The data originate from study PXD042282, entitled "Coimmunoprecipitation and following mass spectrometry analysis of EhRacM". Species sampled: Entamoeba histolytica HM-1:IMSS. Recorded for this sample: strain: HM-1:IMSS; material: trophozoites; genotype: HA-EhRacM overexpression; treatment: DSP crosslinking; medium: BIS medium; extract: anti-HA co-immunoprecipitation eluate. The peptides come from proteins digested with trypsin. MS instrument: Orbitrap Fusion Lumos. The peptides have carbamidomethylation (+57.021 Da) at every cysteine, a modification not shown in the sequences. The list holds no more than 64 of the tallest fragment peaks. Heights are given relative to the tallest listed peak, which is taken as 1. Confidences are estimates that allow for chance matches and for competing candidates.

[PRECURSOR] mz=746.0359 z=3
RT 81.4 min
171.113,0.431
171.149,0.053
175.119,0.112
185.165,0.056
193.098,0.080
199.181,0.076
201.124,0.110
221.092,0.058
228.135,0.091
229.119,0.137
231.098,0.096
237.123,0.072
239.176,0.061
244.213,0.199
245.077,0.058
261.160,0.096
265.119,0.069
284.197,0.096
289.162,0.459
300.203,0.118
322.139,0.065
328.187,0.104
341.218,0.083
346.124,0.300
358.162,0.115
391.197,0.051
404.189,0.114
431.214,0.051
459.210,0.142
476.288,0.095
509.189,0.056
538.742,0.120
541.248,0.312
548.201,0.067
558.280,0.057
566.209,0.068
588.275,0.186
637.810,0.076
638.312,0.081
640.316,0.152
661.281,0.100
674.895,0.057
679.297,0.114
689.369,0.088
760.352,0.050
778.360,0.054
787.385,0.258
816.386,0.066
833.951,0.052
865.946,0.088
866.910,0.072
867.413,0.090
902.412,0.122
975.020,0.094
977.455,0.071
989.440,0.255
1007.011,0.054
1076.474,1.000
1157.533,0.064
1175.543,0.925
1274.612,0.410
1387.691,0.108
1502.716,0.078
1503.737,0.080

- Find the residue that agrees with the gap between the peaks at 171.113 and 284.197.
  The gap equals 113.084 and corresponds to leucine or isoleucine (L/I), which has a residue mass of 113.084.

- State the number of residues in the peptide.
  Number of residues: 20.

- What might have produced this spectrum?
  GILGYTEDLVVSSDFVHDNR, confident, 99%

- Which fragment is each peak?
  175.12 (y1) | 289.16 (y2) | 404.19 (y3) | 541.25 (y4) | 640.32 (y5) | 787.39 (y6) | 902.41 (y7) | 989.44 (y8) | 1076.47 (y9) | 538.74 (y9²⁺) | 1175.54 (y10) | 588.28 (y10²⁺) | 1274.61 (y11) | 637.81 (y11²⁺) | 1387.69 (y12) | 1502.72 (y13) | 816.39 (y14²⁺) | 866.91 (y15²⁺) | 171.11 (b2) | 284.20 (b3) | 341.22 (b4) | 1157.53 (y10-H2O) | 193.10 (internal GY-CO) | 201.12 (internal DL-CO) | 221.09 (internal GY) | 229.12 (internal DL) | 231.10 (internal TE) | 237.12 (internal YT-CO) | 245.08 (internal ED) | 265.12 (internal YT) | 322.14 (internal GYT) | 328.19 (internal DLV) | 346.12 (internal TED) | 358.16 (internal EDL) | 459.21 (internal TEDL) | 509.19 (internal YTED) | 638.31 (y11²⁺ isotope) | 867.41 (y15²⁺ isotope)